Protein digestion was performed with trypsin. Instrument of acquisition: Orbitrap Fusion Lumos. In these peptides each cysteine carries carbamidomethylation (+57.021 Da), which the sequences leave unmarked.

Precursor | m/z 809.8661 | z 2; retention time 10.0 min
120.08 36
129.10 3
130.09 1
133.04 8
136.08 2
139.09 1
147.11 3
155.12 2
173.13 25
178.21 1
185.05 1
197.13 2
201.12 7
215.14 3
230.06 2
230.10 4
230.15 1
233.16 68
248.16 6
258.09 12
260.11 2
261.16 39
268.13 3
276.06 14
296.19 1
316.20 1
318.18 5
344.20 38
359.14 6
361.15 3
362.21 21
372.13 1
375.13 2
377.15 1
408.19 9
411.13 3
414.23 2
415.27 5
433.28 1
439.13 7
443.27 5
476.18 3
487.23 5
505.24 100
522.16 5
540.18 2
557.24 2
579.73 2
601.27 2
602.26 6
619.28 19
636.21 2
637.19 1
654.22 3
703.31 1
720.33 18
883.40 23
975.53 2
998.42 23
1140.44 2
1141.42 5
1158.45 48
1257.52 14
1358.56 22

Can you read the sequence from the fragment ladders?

The precursor, m/z 809.8661 with charge state 2+, has neutral mass 1617.718 Da.

We read the y series from the C-terminus, starting from water plus a proton (19.018):
y1 147.11: +128.09 = K
y2 248.16: +101.05 = T
y3 408.19: +160.03 = C(+57.02)
y4 505.24: +97.05 = P
y5 619.28: +114.04 = N
y6 720.33: +101.05 = T
y7 883.40: +163.07 = Y
y8 998.42: +115.02 = D
y9 1158.45: +160.03 = C(+57.02)
y10 1257.52: +99.07 = V
y11 1358.56: +101.04 = T
Delta mass, final y ion to intact peptide (MH+): 260.16 = tentatively F + L/I, order unknown

From the N-terminus, the b series, with one proton (1.007) as its origin:
b2 261.16: +260.15 = tentatively F + L/I, order unknown
b3 362.21: +101.05 = T

That gives <gap 260.15>TVCDYTNPCTK; these steps do not settle the rest.

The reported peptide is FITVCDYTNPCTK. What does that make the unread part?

260.15: FI, 260.152 by calculation
The whole peptide comes to 1617.717 Da, against 1617.718 measured.

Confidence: confident
Annotated peaks: 120.08 = Imm-F, 129.10 = y1-H2O, 130.09 = y1-NH3, 133.04 = Imm-C(cam), 136.08 = Imm-Y, 147.11 = y1, 173.13 = internal TV-CO, 197.13 = internal IT-H2O, 201.12 = internal TV, 215.14 = internal IT, 230.10 = internal PC-CO, 230.15 = y2-H2O, 233.16 = a2, 248.16 = y2, 258.09 = internal PC, 260.11 = internal VC, 261.16 = b2, 276.06 = internal CD, 344.20 = b3-H2O, 359.14 = internal PCT, 362.21 = b3, 372.13 = internal NPC, 375.13 = internal VCD, 408.19 = y3, 439.13 = internal CDY, 443.27 = b4-H2O, 476.18 = internal TVCD, 487.23 = y4-H2O, 505.24 = y4, 540.18 = internal CDYT, 579.73 = y9++, 601.27 = y5-H2O, 602.26 = y5-NH3, 619.28 = y5, 703.31 = y6-NH3, 720.33 = y6, 883.40 = y7, 998.42 = y8, 1140.44 = y9-H2O, 1141.42 = y9-NH3, 1158.45 = y9, 1257.52 = y10, 1358.56 = y11